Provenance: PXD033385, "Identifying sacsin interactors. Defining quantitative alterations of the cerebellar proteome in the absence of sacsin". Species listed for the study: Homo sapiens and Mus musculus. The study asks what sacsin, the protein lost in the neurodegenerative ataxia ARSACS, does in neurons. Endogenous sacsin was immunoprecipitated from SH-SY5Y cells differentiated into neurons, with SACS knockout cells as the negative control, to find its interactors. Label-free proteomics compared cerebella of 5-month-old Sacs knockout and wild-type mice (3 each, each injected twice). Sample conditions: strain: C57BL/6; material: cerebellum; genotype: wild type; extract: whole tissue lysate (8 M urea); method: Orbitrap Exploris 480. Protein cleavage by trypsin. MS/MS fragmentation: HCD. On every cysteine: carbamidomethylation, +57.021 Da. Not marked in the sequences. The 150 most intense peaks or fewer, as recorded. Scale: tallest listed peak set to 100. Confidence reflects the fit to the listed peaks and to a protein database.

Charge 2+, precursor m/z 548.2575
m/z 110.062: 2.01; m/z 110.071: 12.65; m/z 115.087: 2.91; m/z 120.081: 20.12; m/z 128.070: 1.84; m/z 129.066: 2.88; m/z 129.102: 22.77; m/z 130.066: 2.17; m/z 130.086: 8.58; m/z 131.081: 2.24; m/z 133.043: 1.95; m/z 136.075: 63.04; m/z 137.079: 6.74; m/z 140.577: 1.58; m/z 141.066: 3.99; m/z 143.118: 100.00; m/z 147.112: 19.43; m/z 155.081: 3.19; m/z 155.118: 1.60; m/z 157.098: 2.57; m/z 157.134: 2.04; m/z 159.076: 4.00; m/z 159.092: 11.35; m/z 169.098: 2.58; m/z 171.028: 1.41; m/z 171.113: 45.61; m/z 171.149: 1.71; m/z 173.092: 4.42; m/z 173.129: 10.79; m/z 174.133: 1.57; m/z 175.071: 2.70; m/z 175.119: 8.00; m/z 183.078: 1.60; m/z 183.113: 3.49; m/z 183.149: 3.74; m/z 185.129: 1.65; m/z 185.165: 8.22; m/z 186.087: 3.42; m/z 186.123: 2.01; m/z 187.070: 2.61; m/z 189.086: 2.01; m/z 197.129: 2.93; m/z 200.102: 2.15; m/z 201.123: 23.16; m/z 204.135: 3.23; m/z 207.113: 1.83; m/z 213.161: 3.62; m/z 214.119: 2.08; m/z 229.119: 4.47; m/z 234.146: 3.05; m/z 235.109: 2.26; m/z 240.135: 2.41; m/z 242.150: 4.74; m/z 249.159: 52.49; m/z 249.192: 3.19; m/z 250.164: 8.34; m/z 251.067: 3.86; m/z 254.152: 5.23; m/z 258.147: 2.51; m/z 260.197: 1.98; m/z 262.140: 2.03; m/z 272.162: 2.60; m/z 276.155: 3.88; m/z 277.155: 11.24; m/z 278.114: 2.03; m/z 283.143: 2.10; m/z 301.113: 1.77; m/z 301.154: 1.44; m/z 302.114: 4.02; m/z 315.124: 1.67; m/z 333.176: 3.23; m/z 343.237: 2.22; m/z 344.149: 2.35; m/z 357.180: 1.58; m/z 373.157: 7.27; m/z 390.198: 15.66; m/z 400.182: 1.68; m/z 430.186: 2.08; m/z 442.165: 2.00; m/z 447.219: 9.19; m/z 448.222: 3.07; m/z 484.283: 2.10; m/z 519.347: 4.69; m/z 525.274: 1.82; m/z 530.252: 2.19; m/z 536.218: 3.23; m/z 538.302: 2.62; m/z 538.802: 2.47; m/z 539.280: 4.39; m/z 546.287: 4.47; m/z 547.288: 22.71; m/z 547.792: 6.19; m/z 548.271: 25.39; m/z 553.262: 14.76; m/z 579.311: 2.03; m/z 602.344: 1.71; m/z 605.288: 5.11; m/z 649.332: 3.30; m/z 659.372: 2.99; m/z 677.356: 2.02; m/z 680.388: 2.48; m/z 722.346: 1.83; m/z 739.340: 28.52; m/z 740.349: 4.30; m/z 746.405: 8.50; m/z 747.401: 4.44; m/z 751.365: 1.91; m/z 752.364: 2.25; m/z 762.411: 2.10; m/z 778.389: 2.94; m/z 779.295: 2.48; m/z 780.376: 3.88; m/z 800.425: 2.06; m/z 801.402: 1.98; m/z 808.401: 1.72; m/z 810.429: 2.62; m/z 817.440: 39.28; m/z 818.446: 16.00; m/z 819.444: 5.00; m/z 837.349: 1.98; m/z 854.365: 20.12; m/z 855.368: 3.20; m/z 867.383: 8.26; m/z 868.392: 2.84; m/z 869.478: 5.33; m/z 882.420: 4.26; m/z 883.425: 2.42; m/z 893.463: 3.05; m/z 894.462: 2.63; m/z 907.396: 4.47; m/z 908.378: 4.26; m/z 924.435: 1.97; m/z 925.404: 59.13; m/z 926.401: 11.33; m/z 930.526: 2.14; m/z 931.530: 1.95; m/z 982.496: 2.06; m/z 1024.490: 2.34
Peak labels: y1-H2O 129.102 | y1-NH3 130.086 | imm Y 136.075 | imm Y M+1 137.079 | a2 143.118 | y1 147.112 | internal AD-CO 159.076 | imm W 159.092 | b2 171.113 | internal AD 187.070 | b3 242.150 | y2-H2O 258.147 | y2 276.155 | internal YN 278.114 | internal DW 302.114 | b4 357.180 | y3 390.198 | y4 553.262 | y5 739.340 | y5 M+1 740.349 | y6 854.365 | y6 M+1 855.368 | y7-H2O 907.396 | y7-NH3 908.378 | y7 925.404 | y7 M+1 926.401
Hits: {"AVADWYNEK": "99%"}
Modified residues: none
Theoretical neutral mass: 1094.5033 Da
Error: -2.6 ppm
Explained intensity: 46%
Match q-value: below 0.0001
Organism: Mus musculus
Measured neutral mass: 1094.500 Da
Order not fixed by the main ion series: A1-V2